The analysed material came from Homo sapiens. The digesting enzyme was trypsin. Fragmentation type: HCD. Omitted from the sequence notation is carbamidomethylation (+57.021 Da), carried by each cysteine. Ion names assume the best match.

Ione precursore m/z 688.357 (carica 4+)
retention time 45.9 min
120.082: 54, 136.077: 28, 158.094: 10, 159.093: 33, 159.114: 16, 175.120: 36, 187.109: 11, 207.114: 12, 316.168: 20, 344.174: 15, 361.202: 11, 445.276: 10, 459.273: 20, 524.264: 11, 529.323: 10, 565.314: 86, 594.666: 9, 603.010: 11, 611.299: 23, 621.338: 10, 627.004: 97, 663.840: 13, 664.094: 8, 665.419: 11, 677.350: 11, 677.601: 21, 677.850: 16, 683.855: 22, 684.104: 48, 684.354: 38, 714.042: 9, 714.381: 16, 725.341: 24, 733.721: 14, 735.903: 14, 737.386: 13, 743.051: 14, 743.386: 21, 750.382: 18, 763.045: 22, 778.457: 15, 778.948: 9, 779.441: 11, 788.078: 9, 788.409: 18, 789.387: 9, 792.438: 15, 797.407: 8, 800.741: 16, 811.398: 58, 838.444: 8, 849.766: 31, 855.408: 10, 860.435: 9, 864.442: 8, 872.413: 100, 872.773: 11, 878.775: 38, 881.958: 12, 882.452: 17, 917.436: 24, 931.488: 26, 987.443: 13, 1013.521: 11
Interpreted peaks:
120.08  Imm-F
136.08  Imm-Y
158.09  y1-NH3
159.09  Imm-W
159.11  a2
175.12  y1
187.11  b2
316.17  b3-H2O
344.17  y2-NH3
361.20  y2
459.27  b8 2+
524.26  y3
565.31  b10 2+
611.30  y4
627.00  b16 3+
683.86  prec-H2O 4+
684.10  prec-NH3 4+
684.35  prec-NH3 4+ isotope
714.04  b18 3+
714.38  b18 3+ isotope
725.34  y5
735.90  b13-NH3 2+
743.05  b19 3+
743.39  b19 3+ isotope
792.44  b14-NH3 2+
797.41  b20 3+
811.40  y12 2+
872.41  y6
917.44  y14 2+
931.49  b16-NH3 2+
987.44  y7
Proposed peptide: VSFLTGRRPDTTRLYDFNSYWR
Confidence: 90%
Modified residues: none
Formula: C125H184N36O35
Explained intensity: 67%
Protein: Iduronate 2-sulfatase (IDS, P22304)
Location: 89-110
Taxon: Homo sapiens
Neutral mass: 2749.399 Da
Residues the ladder does not order: V1-S2, F3-R8, P9-D10, T11-Y15